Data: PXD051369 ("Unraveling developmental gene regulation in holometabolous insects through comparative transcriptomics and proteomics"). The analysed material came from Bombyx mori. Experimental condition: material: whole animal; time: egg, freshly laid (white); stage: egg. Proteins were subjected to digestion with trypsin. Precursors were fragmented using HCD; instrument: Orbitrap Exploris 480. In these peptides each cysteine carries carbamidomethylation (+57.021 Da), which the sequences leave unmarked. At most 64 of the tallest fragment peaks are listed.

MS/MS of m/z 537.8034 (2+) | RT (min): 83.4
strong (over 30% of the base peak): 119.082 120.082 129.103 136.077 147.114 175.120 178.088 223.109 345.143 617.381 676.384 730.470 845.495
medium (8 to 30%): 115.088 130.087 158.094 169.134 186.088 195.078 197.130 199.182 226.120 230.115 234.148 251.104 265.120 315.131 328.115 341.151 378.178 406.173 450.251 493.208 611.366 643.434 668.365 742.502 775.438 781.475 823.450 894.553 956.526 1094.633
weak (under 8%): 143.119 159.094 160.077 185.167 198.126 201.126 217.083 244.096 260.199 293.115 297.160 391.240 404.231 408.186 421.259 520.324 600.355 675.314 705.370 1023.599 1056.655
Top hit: TQDLPVFVR
P(correct): 99%
PTMs: none; Monoisotopic mass: 1073.5869 Da; Precursor error: +4.9 ppm; Share of listed intensity explained: 34%; Bond coverage: 6 of 8
Fragment matches: 175.120 is y1, 421.259 is y3, 520.324 is y4, 617.381 is y5, 730.470 is y6, 845.495 is y7, 230.115 is b2, 345.143 is b3, 158.094 is y1-NH3, 404.231 is y3-NH3, 600.355 is y5-NH3, 956.526 is y8-NH3, 328.115 is b3-NH3, 120.082 is imm F
Likely also present: YEPQAELGLSHVLR (3+), giving 293.115 is b2, 611.366 is y5, 781.475 is y7, 894.553 is y8, 1023.599 is y9, 1094.633 is y10